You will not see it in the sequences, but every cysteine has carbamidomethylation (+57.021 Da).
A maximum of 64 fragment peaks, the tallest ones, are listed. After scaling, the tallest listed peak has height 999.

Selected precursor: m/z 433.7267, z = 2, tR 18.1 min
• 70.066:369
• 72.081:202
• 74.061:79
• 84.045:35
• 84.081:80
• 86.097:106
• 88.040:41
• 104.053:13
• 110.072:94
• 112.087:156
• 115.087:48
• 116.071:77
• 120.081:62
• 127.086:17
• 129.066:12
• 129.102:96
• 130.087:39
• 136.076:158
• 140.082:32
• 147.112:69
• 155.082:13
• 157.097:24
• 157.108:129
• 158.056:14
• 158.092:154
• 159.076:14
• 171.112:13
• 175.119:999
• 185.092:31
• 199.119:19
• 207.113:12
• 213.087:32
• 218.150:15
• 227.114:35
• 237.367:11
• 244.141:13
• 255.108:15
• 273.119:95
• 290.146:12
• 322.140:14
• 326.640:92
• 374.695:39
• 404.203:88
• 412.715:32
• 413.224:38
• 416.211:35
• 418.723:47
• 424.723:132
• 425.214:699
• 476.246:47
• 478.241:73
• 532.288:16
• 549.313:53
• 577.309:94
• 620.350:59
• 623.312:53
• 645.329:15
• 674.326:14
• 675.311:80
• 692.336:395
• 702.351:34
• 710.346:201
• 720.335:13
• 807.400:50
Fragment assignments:
  72.08 Imm-V
  88.04 Imm-D
  112.09 Imm-R-NH3
  120.08 Imm-F
  157.11 y1-H2O
  158.09 y1-NH3
  175.12 y1
  227.11 b2-NH3
  244.14 b2
  273.12 y2-NH3
  290.15 y2
  322.14 int. SFS
  424.72 precursor-H2O^2
  425.21 precursor-NH3^2
  476.25 y4
  478.24 b4
  549.31 a5
  577.31 b5
  623.31 y5
  674.33 b6-H2O
  675.31 b6-NH3
  692.34 b6
  710.35 y6
Match: RSFSVDR
Confidence: high
Calculated monoisotopic mass: 865.4406 Da
Mass error: -2.0 ppm
Bonds covered: 6 of 6
Neutral mass: 865.439 Da
Order not shown by the fragments: none

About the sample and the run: Organism: Methylocystis hydrogenophila. The study tests whether the type IIa methanotroph Methylocystis sp. strain SC2 can use hydrogen together with methane to raise biomass and protein yield. Cultures were grown at different CH4/O2 ratios with or without added H2, and their proteomes were compared by label-free proteomics. Sample details: strain: SC2; material: cells. Digestion: trypsin. Spectrometer: Q Exactive.